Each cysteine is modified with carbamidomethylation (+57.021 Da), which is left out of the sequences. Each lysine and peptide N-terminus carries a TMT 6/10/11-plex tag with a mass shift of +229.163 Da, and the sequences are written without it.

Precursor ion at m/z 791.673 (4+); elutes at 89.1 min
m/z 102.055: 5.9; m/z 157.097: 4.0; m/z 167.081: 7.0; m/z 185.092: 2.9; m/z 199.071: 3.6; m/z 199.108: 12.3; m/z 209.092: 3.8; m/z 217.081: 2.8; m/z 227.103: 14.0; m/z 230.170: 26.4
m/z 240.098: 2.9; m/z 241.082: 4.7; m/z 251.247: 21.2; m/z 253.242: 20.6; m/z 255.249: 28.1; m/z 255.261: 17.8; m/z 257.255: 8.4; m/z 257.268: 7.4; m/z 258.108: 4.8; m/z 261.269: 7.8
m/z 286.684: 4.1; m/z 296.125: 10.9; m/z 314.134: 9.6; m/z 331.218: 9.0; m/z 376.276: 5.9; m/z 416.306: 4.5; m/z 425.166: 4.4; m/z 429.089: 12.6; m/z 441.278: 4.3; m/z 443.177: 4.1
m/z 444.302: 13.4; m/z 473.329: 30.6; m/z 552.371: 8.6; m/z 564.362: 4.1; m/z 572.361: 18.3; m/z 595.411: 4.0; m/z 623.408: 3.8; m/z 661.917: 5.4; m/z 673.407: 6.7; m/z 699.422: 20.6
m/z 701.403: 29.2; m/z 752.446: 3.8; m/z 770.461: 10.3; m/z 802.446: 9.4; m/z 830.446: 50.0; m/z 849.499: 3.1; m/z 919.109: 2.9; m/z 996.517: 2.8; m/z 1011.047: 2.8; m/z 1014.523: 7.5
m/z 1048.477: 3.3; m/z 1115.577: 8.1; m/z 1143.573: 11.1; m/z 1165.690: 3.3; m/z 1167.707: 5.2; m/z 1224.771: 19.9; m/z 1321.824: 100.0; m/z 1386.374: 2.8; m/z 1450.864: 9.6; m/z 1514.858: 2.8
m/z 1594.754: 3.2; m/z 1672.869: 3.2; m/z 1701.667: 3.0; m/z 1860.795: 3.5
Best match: TLQEEPSEPESEQEPPKAPEPK
Confidence: 0.99
Mods: only the fixed ones; Chemical formula: C130[13C]12H226N29[15N]3O48; Intensity explained: 74%; Bond coverage: 15 of 21; Protein: Thioredoxin domain-containing protein 5 (A0A3Q2FDT6); Organism: Cyprinodon variegatus; Neutral mass: 3162.663 Da; Order not shown by the fragments: P6-S7, P9-Q13, P19-E20
Marked peaks: immonium E 102.06, internal-PS-CO 157.10, internal-PS-H2O 167.08, internal-PS 185.09, internal-SE-H2O 199.07, internal-EP-CO 199.11, internal-EP-H2O 209.09, internal-SE 217.08, internal-EP 227.10, cleaved tag 230.17, internal-QE-H2O 240.10, internal-QE 258.11, internal-EPS-H2O 296.13, internal-EPS 314.13, b1 331.22, y1 376.28, a2 416.31, y8^3+ 441.28, internal-EEPS 443.18, b2 444.30, y2 473.33, internal-PPK 552.37, y6^2+ 564.36, b3 572.36, internal-PPKA 623.41, a4 673.41, y4 699.42, b4 701.40, y5-H2O 752.45, y5 770.46, a5 802.45, b5 830.45, internal-PPKAPE 849.50, b7-H2O 996.52, y14^2+ 1011.05, b7 1014.52, a8 1115.58, b8 1143.57, y7 1224.77, y8 1321.82, y9 1450.86

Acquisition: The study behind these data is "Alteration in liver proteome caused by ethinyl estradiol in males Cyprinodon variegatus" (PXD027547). The sample was taken from Cyprinodon variegatus. Sample details: run type: fraction series; material: liver; sex: male; TMT mix: 5 ethinyl estradiol 100 ng/L pools and 5 solvent control (DMSO) pools; time: 7 days exposure. Proteolysis was carried out with trypsin. What were the spectra measured on? LTQ Orbitrap Elite.